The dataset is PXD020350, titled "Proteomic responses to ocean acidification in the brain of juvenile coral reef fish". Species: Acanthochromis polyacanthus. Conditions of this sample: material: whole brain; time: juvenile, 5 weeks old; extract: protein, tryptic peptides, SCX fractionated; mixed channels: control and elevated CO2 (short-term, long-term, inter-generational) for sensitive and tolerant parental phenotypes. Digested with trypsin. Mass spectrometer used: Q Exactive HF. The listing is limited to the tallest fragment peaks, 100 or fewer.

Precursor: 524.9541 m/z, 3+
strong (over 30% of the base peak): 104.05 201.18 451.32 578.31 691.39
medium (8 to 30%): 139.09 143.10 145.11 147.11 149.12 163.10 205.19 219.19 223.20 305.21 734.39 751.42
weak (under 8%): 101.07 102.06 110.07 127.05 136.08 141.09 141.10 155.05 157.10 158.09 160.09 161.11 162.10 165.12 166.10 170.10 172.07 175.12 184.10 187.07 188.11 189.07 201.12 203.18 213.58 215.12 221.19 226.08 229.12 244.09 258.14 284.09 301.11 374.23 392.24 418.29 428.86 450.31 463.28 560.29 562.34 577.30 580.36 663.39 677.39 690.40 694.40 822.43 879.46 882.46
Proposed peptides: {"[iTRAQ8plex]-SADIMGNEK[iTRAQ8plex]": "very high, 99%"}
PTMs: an iTRAQ 8-plex tag on the N-terminus and an iTRAQ 8-plex tag on K9
Formula: C52[13C]14H113N17[15N]2O22S
Calculated mass: 1571.8439 Da
Cleavages seen: 8 of 8
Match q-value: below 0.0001
From protein: Keratin 18a, tandem duplicate 1 (A0A3Q1G7P9)
Taxon: Acanthochromis polyacanthus
Annotation: 451.32 [y1], 580.36 [y2], 694.40 [y3], 751.42 [y4], 882.46 [y5], 392.24 [b1], 463.28 [b2], 578.31 [b3], 691.39 [b4], 822.43 [b5], 879.46 [b6], 562.34 [y2-H2O], 677.39 [y3-NH3], 734.39 [y4-NH3], 560.29 [b3-H2O], 663.39 [a4], 172.07 [int GN], 187.07 [int AD], 189.07 [int MG], 201.12 [int DI-CO], 226.08 [int NE-H2O], 229.12 [int DI], 244.09 [int NE], 301.11 [int GNE], 102.06 [imm E], 104.05 [imm M], 305.21 [tag ion]